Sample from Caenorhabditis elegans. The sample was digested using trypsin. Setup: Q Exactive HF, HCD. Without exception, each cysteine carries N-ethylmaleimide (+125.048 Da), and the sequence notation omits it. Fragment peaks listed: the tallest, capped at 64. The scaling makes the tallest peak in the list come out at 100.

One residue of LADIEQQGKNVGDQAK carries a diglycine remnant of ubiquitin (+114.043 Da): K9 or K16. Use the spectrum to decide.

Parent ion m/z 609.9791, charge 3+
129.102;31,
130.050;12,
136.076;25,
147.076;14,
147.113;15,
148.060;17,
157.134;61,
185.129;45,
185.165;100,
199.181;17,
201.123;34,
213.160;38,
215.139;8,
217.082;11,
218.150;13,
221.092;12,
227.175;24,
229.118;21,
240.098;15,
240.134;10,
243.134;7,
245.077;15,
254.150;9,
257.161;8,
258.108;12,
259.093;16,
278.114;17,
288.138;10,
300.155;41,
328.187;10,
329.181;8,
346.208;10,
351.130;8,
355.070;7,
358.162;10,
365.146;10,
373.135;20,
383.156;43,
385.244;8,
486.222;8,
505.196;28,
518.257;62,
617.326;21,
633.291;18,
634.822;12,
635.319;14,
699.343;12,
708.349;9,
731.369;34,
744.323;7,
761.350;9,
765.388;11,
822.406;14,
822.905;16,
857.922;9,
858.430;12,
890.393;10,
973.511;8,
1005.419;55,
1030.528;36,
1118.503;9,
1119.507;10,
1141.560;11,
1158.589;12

The observation of y1 at 147.113, y5 at 518.257 and y6 at 617.326 is consistent with K9 and inconsistent with K16. The modification is located at K9, i.e. LADIEQQGK[+114.0429]NVGDQAK.

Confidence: 99%
Interpreted peaks:
| m/z | ion |
|---|---|
| 147.113 | y1 |
| 218.150 | y2 |
| 346.208 | y3 |
| 518.257 | y5 |
| 617.326 | y6 |
| 731.369 | y7 |
| 973.511 | y8 |
| 1030.528 | y9 |
| 1158.589 | y10 |
| 708.349 | y12^2 |
| 822.406 | y14^2 |
| 857.922 | y15^2 |
| 185.129 | b2 |
| 300.155 | b3 |
| 129.102 | y1-H2O |
| 201.123 | y2-NH3 |
| 329.181 | y3-NH3 |
| 1141.560 | y10-NH3 |
| 634.822 | y11-H2O^2 |
| 635.319 | y11-NH3^2 |
| 699.343 | y12-H2O^2 |
| 157.134 | a2 |
| 358.162 | internal-DIE |
| 486.222 | internal-DIEQ |
| 822.905 | y14^2 M+1 |
| 858.430 | y15^2 M+1 |